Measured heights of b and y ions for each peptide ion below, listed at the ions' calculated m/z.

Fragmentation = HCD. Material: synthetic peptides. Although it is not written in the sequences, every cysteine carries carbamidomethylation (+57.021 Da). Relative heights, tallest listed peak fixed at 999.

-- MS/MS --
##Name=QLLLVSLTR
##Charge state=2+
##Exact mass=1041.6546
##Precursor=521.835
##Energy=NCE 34
|MZ|intensity|label|
|-----|-----|-----|
|175.119|346|y(1)|
|242.150|195|b(2)|
|276.167|34|y(2)|
|355.234|160|b(3)|
|389.251|67|y(3)|
|476.283|701|y(4)|
|575.351|815|y(5)|
|688.435|794|y(6)|
|801.519|999|y(7)|
|914.603|76|y(8)|

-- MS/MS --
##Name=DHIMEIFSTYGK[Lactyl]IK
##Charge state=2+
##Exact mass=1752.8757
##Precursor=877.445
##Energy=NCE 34
|MZ|intensity|label|
|-----|-----|-----|
|147.113|93|y(1)|
|253.093|999|b(2)|
|260.197|56|y(2)|
|366.177|525|b(3)|
|460.313|54|y(3)|
|497.218|86|b(4)|
|517.334|117|y(4)|
|626.260|190|b(5)|
|680.398|78|y(5)|
|739.344|86|b(6)|
|781.445|46|y(6)|
|819.932|12|y(13)^2|
|868.477|118|y(7)|
|886.413|28|b(7)|
|973.445|14|b(8)|
|1015.546|237|y(8)|
|1128.630|142|y(9)|
|1257.672|110|y(10)|
|1294.577|12|b(11)|
|1388.713|228|y(11)|
|1494.693|12|b(12)|
|1501.797|102|y(12)|

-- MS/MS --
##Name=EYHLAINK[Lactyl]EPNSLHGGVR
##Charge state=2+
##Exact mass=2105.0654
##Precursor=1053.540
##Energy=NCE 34
|MZ|intensity|label|
|-----|-----|-----|
|175.119|117|y(1)|
|388.230|154|y(4)|
|430.172|999|b(3)|
|525.289|184|y(5)|
|543.256|416|b(4)|
|614.293|493|b(5)|
|725.405|50|y(7)|
|727.377|117|b(6)|
|841.420|53|b(7)|
|907.487|143|y(16)^2|
|936.501|664|y(9)|
|1065.544|324|y(10)|
|1170.579|62|b(9)|
|1265.660|213|y(11)|
|1379.703|530|y(12)|
|1381.675|93|b(11)|
|1492.787|319|y(13)|
|1563.824|534|y(14)|
|1676.908|165|y(15)|

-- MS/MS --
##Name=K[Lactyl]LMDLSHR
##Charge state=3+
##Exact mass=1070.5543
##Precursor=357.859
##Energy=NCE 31
|MZ|intensity|label|
|-----|-----|-----|
|156.593|126|y(2)^2|
|175.119|681|y(1)|
|200.109|317|y(3)^2|
|223.128|43|b(3)^2|
|256.651|253|y(4)^2|
|280.641|4|b(4)^2|
|312.178|609|y(2)|
|314.164|197|y(5)^2|
|314.207|460|b(2)|
|337.183|19|b(5)^2|
|379.684|520|y(6)^2|
|399.210|999|y(3)|
|436.226|289|y(7)^2|
|445.248|188|b(3)|
|512.294|392|y(4)|
|560.275|451|b(4)|
|627.321|776|y(5)|
|673.359|29|b(5)|
|758.361|176|y(6)|

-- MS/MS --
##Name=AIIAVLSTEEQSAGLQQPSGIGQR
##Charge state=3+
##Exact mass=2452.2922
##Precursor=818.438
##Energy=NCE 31
|MZ|intensity|label|
|-----|-----|-----|
|175.119|133|y(1)|
|185.128|282|b(2)|
|298.213|277|b(3)|
|303.178|48|y(2)|
|357.698|143|y(7)^2|
|360.199|191|y(3)|
|369.250|360|b(4)|
|468.318|299|b(5)|
|473.283|27|y(4)|
|485.757|4|y(9)^2|
|530.305|75|y(5)|
|542.299|16|y(10)^2|
|581.402|121|b(6)|
|606.328|1|y(12)^2|
|617.337|84|y(6)|
|668.434|23|b(7)|
|714.389|999|y(7)|
|769.482|8|b(8)|
|842.448|283|y(8)|
|898.524|7|b(9)|
|970.506|219|y(9)|
|993.498|9|y(19)^2|
|1027.567|16|b(10)|
|1083.591|57|y(10)|
|1140.612|188|y(11)|
|1155.626|7|b(11)|
|1191.635|5|y(23)^2|
|1211.649|66|y(12)|
|1298.681|57|y(13)|
|1370.716|19|b(14)|
|1426.740|11|y(14)|
|1483.800|2|b(15)|
|1785.873|1|y(17)|

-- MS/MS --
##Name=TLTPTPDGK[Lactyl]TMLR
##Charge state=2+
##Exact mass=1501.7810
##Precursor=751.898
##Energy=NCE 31
|MZ|intensity|label|
|-----|-----|-----|
|175.119|295|y(1)|
|215.139|999|b(2)|
|288.203|64|y(2)|
|316.187|294|b(3)|
|413.239|1|b(4)|
|419.243|22|y(3)|
|492.256|2|b(9)^2|
|495.258|891|y(8)^2|
|514.287|18|b(5)|
|520.291|58|y(4)|
|545.782|177|y(9)^2|
|594.308|266|y(10)^2|
|608.300|3|b(11)^2|
|611.340|4|b(6)|
|644.832|284|y(11)^2|
|720.407|25|y(5)|
|777.429|300|y(6)|
|892.456|109|y(7)|
|989.508|934|y(8)|
|1090.556|138|y(9)|
|1187.609|766|y(10)|
|1215.593|2|b(11)|
|1288.657|68|y(11)|
|1401.741|2|y(12)|

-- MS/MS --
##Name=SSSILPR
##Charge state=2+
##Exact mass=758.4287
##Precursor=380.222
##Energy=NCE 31
|MZ|intensity|label|
|-----|-----|-----|
|175.071|308|b(2)|
|175.119|409|y(1)|
|249.674|7|y(4)^2|
|262.103|44|b(3)|
|272.172|317|y(2)|
|336.706|13|y(6)^2|
|375.187|36|b(4)|
|385.256|777|y(3)|
|498.340|398|y(4)|
|585.324|6|b(6)|
|585.372|999|y(5)|
|672.404|45|y(6)|

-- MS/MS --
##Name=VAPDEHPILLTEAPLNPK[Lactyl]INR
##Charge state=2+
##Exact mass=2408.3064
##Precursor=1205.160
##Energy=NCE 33
|MZ|intensity|label|
|-----|-----|-----|
|175.119|344|y(1)|
|289.162|182|y(2)|
|859.431|600|b(8)|
|972.515|999|b(9)|
|1085.599|845|b(10)|
|1120.108|390|y(19)^2|
|1315.689|337|b(12)|
|1386.726|622|b(13)|
|1437.806|867|y(12)|
|1550.890|624|y(13)|
|1710.906|195|b(16)|

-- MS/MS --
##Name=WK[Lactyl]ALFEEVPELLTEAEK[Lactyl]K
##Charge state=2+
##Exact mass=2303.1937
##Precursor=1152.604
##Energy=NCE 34
|MZ|intensity|label|
|-----|-----|-----|
|147.113|183|y(1)|
|347.229|264|y(2)|
|387.203|830|b(2)|
|458.240|933|b(3)|
|547.309|213|y(4)|
|571.324|175|b(4)|
|676.351|221|y(5)|
|777.399|290|y(6)|
|890.483|126|y(7)|
|1003.567|102|y(8)|
|1229.662|999|y(10)|
|1457.773|150|y(12)|
|1733.884|198|y(14)|

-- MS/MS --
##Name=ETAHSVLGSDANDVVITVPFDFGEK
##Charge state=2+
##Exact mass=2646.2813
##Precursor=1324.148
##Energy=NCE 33
|MZ|intensity|label|
|-----|-----|-----|
|147.113|57|y(1)|
|333.177|101|y(3)|
|439.194|78|b(4)|
|480.245|266|y(4)|
|526.226|152|b(5)|
|595.272|141|y(5)|
|625.294|113|b(6)|
|649.286|37|b(13)^2|
|738.378|126|b(7)|
|839.393|999|y(7)|
|938.462|105|y(8)|
|997.458|58|b(10)|
|1039.510|142|y(9)|
|1152.594|65|y(10)|
|1251.662|34|y(11)|
|1297.566|43|b(13)|
|1396.634|50|b(14)|
|1495.702|82|b(15)|

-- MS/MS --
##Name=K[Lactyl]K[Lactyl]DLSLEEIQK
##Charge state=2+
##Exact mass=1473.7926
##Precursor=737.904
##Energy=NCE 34
|MZ|intensity|label|
|-----|-----|-----|
|147.113|145|y(1)|
|275.171|278|y(2)|
|388.255|316|y(3)|
|401.239|482|b(2)|
|516.266|661|b(3)|
|517.298|190|y(4)|
|629.350|139|b(4)|
|646.341|185|y(5)|
|716.383|91|b(5)|
|759.425|160|y(6)|
|829.467|64|b(6)|
|846.457|458|y(7)|
|958.509|79|b(7)|
|959.541|285|y(8)|
|1074.568|999|y(9)|
|1087.552|99|b(8)|
|1200.636|20|b(9)|
|1274.684|286|y(10)|

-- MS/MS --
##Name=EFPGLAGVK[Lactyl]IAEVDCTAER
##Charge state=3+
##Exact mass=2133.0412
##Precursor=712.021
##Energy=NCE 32
|MZ|intensity|label|
|-----|-----|-----|
|175.119|999|y(1)|
|277.118|629|b(2)|
|304.162|279|y(2)|
|374.171|26|b(3)|
|375.199|465|y(3)|
|431.193|26|b(4)|
|476.246|480|y(4)|
|486.263|157|b(9)^2|
|542.805|19|b(10)^2|
|544.277|35|b(5)|
|578.324|47|b(11)^2|
|615.314|181|b(6)|
|672.335|186|b(7)|
|749.893|43|b(14)^2|
|771.404|430|b(8)|
|971.520|429|b(9)|
|1084.604|62|b(10)|
|1155.641|51|b(11)|
|1163.536|13|y(10)|

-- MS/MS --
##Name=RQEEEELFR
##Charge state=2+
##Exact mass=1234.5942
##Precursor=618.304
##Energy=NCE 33
|MZ|intensity|label|
|-----|-----|-----|
|175.119|999|y(1)|
|285.167|45|b(2)|
|322.187|91|y(2)|
|401.172|62|b(6)^2|
|414.210|135|b(3)|
|435.271|319|y(3)|
|531.249|32|b(8)^2|
|543.252|189|b(4)|
|564.314|218|y(4)|
|672.295|276|b(5)|
|693.357|189|y(5)|
|801.337|877|b(6)|
|822.399|244|y(6)|
|914.421|622|b(7)|
|951.442|259|y(7)|
|1061.490|553|b(8)|
|1079.500|492|y(8)|

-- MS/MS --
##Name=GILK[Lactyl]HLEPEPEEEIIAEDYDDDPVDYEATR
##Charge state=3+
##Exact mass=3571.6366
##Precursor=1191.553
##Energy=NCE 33
|MZ|intensity|label|
|-----|-----|-----|
|171.113|14|b(2)|
|175.119|83|y(1)|
|276.167|72|y(2)|
|347.204|179|y(3)|
|476.246|143|y(4)|
|484.313|26|b(4)|
|621.372|99|b(5)|
|639.310|355|y(5)|
|658.348|46|b(11)^2|
|722.870|142|b(12)^2|
|734.456|164|b(6)|
|754.337|192|y(6)|
|787.391|276|b(13)^2|
|843.933|75|b(14)^2|
|853.405|39|y(7)|
|863.499|606|b(7)|
|900.475|20|b(15)^2|
|950.458|999|y(8)|
|960.551|32|b(8)|
|1065.485|171|y(9)|
|1089.594|514|b(9)|
|1180.512|190|y(10)|
|1295.539|228|y(11)|
|1315.689|89|b(11)|
|1444.732|51|b(12)|
|1458.602|155|y(12)|
|1573.629|128|y(13)|
|1573.774|114|b(13)|
|1686.859|106|b(14)|
|1702.672|92|y(14)|
|1773.709|151|y(15)|
|1799.943|38|b(15)|
|1886.793|41|y(16)|